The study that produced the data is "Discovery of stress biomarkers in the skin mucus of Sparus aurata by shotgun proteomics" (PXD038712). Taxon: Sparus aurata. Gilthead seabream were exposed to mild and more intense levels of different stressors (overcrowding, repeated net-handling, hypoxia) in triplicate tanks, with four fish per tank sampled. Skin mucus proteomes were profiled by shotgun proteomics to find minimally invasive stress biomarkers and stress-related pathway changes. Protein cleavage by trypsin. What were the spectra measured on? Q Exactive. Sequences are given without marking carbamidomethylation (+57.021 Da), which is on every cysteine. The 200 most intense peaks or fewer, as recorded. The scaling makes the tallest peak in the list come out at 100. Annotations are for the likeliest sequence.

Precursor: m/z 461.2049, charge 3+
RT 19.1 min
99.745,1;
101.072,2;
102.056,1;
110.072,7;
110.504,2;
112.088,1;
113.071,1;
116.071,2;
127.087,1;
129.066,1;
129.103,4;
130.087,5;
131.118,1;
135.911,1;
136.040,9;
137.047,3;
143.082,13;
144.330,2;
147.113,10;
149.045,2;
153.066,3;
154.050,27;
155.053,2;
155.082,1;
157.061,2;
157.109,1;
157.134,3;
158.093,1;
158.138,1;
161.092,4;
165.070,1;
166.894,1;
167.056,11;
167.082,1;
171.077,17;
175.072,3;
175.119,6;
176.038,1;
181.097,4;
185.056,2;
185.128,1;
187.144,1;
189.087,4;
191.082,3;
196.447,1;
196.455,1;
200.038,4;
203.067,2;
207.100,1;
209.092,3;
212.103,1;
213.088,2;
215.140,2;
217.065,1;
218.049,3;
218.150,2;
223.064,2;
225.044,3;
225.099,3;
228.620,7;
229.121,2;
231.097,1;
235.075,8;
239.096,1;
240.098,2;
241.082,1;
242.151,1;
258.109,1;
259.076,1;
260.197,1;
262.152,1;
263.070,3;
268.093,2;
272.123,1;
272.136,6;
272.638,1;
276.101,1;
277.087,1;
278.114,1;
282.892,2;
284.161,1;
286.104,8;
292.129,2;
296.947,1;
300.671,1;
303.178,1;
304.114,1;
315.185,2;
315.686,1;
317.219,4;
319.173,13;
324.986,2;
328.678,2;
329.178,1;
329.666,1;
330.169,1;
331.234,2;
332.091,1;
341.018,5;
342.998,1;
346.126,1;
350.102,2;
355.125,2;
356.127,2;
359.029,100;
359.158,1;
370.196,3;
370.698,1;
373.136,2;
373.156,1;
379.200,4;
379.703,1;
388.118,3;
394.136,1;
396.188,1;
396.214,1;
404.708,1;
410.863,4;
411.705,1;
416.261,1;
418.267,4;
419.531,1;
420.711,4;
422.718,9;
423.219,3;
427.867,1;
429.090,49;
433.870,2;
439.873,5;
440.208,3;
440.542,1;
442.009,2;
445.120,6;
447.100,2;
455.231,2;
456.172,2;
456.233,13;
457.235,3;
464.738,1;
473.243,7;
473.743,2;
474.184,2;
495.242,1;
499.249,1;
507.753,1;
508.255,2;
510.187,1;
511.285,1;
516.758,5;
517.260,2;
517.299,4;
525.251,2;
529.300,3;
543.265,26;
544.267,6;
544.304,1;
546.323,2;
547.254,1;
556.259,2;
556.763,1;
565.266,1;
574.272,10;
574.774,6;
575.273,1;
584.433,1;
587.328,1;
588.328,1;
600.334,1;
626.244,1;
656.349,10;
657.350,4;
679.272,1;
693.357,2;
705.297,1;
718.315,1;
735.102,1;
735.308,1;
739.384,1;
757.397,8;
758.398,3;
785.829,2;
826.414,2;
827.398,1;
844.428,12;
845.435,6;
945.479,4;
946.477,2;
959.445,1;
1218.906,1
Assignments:
y1 +R	175.119
y2 +S	262.152
y3 +G	319.173
y4 +H	456.233
y4++	228.620
y5 +S	543.265
y5++	272.136
y6 +L	656.349
y6++	328.678
y7 +T	757.397
y7++	379.200
y8 +S	844.428
y8++	422.718
y9 +T	945.479
y9++	473.243
y10++ +S	516.758
y11++ +D	574.272
b2 +SM[Oxidation]	235.075
b3 +D	350.102
y1-H2O	157.109
y1-NH3	158.093
y5-H2O	525.251
y7-H2O	739.384
y7-H2O++	370.196
y8-H2O	826.414
y8-NH3	827.398
y10-H2O++	507.753
y11-H2O++	565.266
b2-CH4SO	171.077
b2-H2O	217.065
b3-CH4SO	286.104
b3-H2O	332.091
b4-CH4SO	373.136
b5-CH4SO	474.184
precursor-CH4SO+++	439.873
internal-DST	304.114
Imm-H	110.072
Imm-R-NH3	112.088
y4++ M+1	229.121
y5++ M+1	272.638
y6++ M+1	329.178
y7-H2O++ M+1	370.698
y7++ M+1	379.703
y8++ M+1	423.219
precursor-CH4SO+++ M+1	440.208
precursor-CH4SO+++ M+2	440.542
y4 M+1	457.235
y9++ M+1	473.743
y10++ M+1	517.260
y5 M+1	544.267
y11++ M+1	574.774
y11++ M+2	575.273
y6 M+1	657.350
y7 M+1	758.398
y8 M+1	845.435
y9 M+1	946.477
Best match: SM[Oxidation]DSTSTLSHGSR
Chance of being right: 0.99
Other possibilities: nothing close
Modified residues: oxidation on M2
Error: -0.8 ppm
Cleavages seen: 11 of 12
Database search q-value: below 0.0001
Protein match: Vasodilator-stimulated phosphoprotein (vaspb, A0A671V2Q8)
Protein positions: 361-373
Protein's organism: Sparus aurata
Measured neutral mass: 1380.593 Da
Residues whose order the peaks leave open: S1-M2